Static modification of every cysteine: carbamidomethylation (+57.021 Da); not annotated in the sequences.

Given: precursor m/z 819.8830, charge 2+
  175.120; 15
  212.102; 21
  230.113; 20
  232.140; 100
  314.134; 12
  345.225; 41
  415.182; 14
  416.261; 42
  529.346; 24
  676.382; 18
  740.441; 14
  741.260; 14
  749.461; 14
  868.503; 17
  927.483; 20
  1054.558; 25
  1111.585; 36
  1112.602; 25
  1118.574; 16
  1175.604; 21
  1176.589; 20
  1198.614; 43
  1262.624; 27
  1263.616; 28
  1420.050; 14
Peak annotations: 175.120: y1 +R; 232.140: y2 +G; 345.225: y3 +I; 416.261: y4 +A; 529.346: y5 +L; 676.382: y6 +M(ox); 1118.574: y10; 1262.624: y12 +SG; 230.113: b3 +AGT; 740.441: y7-CH4SO; 868.503: y8-CH4SO; 1111.585: y11-CH4SO; 1198.614: y12-CH4SO; 212.102: b3-H2O; 1263.616: y12 isotope
Best candidate: AGTM(ox)SGGEQQM(ox)LAIGR
Confidence: 99%
Next best: nothing close
Mods: oxidation on M4 and oxidation on M11
Elemental formula: C64H111N21O25S2
Matched intensity: 72%
Backbone bonds with an ion: 9 of 15
Source protein: Leucine/isoleucine/valine transporter subunit, ATP-binding component of ABC superfamily (livF1, Q1LKH3)
Residues: 131-146
Organism: Cupriavidus metallidurans
Observed mass: 1637.751 Da
Order taken from the database: A1-T3, S5-G6, G7-Q10

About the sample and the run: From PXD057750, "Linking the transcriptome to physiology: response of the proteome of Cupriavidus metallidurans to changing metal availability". Species sampled: Cupriavidus metallidurans CH34. The enzyme used for digestion was trypsin. Data were collected with HCD fragmentation on Orbitrap Exploris 480.